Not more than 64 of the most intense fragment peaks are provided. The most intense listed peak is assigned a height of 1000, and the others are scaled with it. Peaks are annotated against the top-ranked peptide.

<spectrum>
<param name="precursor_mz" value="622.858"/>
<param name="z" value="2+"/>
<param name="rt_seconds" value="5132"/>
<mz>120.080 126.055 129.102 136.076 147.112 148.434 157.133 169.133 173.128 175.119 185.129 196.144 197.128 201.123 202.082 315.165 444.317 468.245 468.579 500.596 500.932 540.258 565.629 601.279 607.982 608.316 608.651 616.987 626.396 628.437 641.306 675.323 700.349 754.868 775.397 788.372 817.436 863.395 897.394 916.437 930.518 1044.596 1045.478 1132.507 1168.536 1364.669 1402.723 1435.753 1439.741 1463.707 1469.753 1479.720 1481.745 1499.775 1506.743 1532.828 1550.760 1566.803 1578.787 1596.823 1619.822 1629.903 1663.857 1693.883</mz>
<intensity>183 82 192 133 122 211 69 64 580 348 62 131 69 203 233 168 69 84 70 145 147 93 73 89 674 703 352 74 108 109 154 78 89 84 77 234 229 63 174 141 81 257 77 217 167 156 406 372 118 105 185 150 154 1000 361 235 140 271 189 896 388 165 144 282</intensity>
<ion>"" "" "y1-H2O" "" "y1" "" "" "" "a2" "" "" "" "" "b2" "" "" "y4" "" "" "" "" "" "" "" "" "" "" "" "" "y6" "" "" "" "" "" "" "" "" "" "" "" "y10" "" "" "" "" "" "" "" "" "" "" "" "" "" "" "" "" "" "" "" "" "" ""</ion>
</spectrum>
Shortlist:
1. SLSDDVALVVVK 90%
Elemental formula: C55H97N13O19
Share of listed intensity explained: 11%
Cleavages seen: 4 of 11
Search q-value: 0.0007
Protein match: Cilia- and flagella-associated protein 69 ARM repeats domain-containing protein (g.13508, A0A1B6FEC5)
Observed mass: 1243.701 Da
Stretches of unproven order: S1-L2, S3-V6, A7-L8

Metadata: The study traces how sperm conjugation evolved across arthropods and uses comparative proteomics of spermatostyles (sperm conjugate structures) from true bugs to test for molecular convergence with beetles. Spermatostyles pooled from several males were prepared in two replicate samples per species, each split into four gel slices. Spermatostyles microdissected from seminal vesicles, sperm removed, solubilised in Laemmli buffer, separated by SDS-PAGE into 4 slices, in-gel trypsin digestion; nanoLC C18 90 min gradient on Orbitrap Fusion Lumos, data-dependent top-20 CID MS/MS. Experimental condition: organism: Cuerna striata; material: spermatostyles (pooled from several males); extract: SDS-PAGE gel slice, in-gel tryptic digest; fraction: gel slice 2. Cleavage enzyme: trypsin. The spectra were recorded on Orbitrap Fusion Lumos.